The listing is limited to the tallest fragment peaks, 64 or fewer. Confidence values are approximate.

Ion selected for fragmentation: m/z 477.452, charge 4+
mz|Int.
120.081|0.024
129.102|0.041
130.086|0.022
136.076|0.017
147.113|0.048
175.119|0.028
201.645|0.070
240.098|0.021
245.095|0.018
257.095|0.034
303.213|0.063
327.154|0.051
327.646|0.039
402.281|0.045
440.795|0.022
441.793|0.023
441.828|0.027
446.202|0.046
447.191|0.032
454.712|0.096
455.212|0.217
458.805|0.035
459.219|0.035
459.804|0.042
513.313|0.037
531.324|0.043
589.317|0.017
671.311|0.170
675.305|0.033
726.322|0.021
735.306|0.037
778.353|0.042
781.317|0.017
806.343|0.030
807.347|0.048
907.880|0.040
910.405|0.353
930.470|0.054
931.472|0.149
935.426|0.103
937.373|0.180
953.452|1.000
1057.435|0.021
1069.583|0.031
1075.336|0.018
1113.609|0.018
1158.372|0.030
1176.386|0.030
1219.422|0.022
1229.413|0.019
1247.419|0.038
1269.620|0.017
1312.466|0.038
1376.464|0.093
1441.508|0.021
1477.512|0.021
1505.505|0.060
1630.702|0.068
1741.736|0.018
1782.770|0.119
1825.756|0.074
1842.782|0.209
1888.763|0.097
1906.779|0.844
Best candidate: M[Oxidation]EDSVGC[Carbamidomethyl]LETAEEVKR + a calcium ion in place of two protons (+37.947 Da) (site open)
Posterior probability: 0.40
Runners-up: none close
Peak identities:
ion	m/z
y1	175.119
y3 2+	201.645
y2	303.213
y3	402.281
y4-H2O	513.313
y4	531.324
y14-NH3 2+	807.347
b9	1075.336
b10-H2O	1158.372
b10	1176.386
a11	1219.422
b11-H2O	1229.413
b11	1247.419
b12-CH4SO	1312.466
b12	1376.464
b13-CH4SO	1441.508
a13	1477.512
b13	1505.505
y14	1630.702
y15-H2O	1741.736
precursor	1906.779

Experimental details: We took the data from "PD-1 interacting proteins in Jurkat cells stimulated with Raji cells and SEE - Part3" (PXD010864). The biological source of the sample is Homo sapiens. Proteins were cut into peptides with trypsin. The spectra were recorded on Orbitrap Fusion Lumos. The software merged each recognised isotope cluster into one peak at charge 1.